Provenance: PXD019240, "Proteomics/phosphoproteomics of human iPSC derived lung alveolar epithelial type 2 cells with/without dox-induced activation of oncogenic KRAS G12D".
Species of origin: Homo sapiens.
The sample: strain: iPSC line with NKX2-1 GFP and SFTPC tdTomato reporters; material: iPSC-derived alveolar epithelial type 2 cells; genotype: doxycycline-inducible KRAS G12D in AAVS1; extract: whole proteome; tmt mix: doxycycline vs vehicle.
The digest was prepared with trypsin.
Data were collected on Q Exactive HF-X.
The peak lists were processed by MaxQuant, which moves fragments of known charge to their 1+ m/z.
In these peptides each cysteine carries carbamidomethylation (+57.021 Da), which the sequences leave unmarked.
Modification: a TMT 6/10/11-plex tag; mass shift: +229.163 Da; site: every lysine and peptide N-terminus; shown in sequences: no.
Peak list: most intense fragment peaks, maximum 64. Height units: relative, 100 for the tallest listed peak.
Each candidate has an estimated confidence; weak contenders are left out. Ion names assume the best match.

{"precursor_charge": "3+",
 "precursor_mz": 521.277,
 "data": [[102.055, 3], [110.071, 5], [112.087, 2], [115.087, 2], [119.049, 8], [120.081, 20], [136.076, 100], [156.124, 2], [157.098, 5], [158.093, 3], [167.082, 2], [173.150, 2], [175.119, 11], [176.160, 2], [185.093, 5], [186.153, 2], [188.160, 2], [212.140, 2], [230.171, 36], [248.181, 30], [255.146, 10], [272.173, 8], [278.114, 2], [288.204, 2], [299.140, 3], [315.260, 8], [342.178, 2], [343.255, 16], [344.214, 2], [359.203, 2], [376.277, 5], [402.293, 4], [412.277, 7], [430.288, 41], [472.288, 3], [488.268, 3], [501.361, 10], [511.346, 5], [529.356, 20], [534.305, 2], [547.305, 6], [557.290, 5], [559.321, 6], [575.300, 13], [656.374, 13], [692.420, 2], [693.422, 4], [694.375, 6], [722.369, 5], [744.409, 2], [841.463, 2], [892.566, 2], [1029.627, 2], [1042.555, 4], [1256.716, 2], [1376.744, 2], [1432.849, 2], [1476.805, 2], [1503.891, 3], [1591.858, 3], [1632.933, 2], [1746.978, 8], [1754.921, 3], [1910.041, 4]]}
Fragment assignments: 175.119 = y1 | 272.173 = y2 | 359.203 = y3 | 472.288 = y4 | 559.321 = y5 | 656.374 = y6 | 344.214 = b1 | 488.268 = b3 | 575.300 = b4 | 722.369 = b5 | 158.093 = y1-NH3 | 255.146 = y2-NH3 | 342.178 = y3-NH3 | 557.290 = b4-H2O | 547.305 = a4 | 694.375 = a5 | 112.087 = immonium R-NH3 | 120.081 = immonium F | 230.171 = whole tag
Interpretation: NSGSFPSPSISPR
Posterior probability: 0.99
Calculated monoisotopic mass: 1560.8099 Da; Share of listed intensity explained: 31%; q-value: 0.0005; Order not shown by the fragments: S2-G3, P6-S7